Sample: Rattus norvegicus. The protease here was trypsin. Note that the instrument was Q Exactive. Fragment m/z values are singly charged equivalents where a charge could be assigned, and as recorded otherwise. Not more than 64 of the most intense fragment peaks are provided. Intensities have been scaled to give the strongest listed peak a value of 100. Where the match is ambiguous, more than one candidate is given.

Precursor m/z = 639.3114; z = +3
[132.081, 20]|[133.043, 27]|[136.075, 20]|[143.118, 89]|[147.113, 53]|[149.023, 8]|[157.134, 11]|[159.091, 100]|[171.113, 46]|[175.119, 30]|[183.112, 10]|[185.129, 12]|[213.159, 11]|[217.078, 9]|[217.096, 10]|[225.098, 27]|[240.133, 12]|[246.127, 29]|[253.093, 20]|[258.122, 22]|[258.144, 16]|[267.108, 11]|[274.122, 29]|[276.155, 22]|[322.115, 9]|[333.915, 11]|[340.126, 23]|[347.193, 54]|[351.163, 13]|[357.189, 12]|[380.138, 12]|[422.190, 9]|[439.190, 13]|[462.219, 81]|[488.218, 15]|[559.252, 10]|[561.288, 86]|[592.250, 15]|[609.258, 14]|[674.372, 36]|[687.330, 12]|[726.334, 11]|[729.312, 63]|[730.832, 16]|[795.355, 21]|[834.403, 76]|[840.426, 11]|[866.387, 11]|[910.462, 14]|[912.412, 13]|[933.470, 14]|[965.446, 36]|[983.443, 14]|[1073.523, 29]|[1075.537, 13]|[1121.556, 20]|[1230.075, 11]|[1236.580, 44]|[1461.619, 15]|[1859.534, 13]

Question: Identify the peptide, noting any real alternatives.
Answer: VAWVSHDSTVC(+57.02)LVDAEK
Confidence in the match: 99%

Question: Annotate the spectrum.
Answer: 133.043 -> Imm-C(cam) | 143.118 -> a(2) | 147.113 -> y(1) | 159.091 -> Imm-W | 171.113 -> b(2) | 213.159 -> internal LV | 225.098 -> internal SH | 246.127 -> internal C(+57.02)L-CO | 253.093 -> internal HD | 258.122 -> internal AW | 258.144 -> y(2)-H2O | 274.122 -> internal C(+57.02)L | 276.155 -> y(2) | 322.115 -> internal SHD-H2O | 340.126 -> internal SHD | 347.193 -> y(3) | 357.189 -> b(3) | 462.219 -> y(4) | 488.218 -> internal C(+57.02)LVD | 561.288 -> y(5) | 674.372 -> y(6) | 730.832 -> y(13)++ | 834.403 -> y(7) | 933.470 -> y(8) | 965.446 -> b(9)-H2O | 1121.556 -> y(10) | 1236.580 -> y(11)

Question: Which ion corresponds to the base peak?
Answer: m/z 159.091 is identified as Imm-W, representing the immonium ion of tryptophan.

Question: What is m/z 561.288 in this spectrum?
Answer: The ion y(5) gives the peak at m/z 561.288; it corresponds to the last 5 residues (VDAEK), charge 1+.